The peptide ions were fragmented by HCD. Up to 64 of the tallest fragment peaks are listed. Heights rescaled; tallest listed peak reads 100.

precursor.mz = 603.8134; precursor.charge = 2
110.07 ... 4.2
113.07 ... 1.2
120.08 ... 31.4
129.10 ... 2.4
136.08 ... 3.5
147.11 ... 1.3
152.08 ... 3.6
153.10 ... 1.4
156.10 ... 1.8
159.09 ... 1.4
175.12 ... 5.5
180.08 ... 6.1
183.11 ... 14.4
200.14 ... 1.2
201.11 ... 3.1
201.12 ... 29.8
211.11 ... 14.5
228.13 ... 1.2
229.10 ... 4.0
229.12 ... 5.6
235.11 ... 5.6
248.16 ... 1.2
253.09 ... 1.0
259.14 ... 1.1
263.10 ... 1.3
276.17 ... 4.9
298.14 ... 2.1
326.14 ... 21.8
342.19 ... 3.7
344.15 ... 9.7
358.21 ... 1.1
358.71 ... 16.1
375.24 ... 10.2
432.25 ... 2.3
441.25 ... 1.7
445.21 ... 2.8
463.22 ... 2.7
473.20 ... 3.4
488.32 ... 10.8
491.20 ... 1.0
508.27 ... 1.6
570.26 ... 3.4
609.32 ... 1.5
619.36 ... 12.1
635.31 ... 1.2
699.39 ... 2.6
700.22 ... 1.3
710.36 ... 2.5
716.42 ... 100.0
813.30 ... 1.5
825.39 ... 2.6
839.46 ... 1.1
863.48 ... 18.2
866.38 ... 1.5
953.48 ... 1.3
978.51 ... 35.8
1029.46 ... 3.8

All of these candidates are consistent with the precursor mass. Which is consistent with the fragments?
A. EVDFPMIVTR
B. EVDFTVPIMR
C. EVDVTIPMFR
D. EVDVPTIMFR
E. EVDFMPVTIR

A, that is, EVDFPMIVTR. Series b and y, matched ions: 12 for A, 9 for B, 6 for C, 6 for D and 10 for E.

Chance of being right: 0.99
Matched peaks:
ion	m/z
y(1)	175.12
y(2)	276.17
y(3)	375.24
y(4)	488.32
y(5)	619.36
y(6)	716.42
y(6)++	358.71
y(7)	863.48
y(7)++	432.25
y(8)	978.51
b(2)	229.12
b(3)	344.15
y(2)-NH3	259.14
y(3)-NH3	358.21
y(6)-NH3	699.39
b(2)-H2O	211.11
b(3)-H2O	326.14
b(4)-H2O	473.20
b(5)-H2O	570.26
a(2)	201.12
int. PM-CO	201.11
int. PM	229.10
int. DF-CO	235.11
int. DF	263.10
int. PMI	342.19
int. PMIV	441.25
F immonium	120.08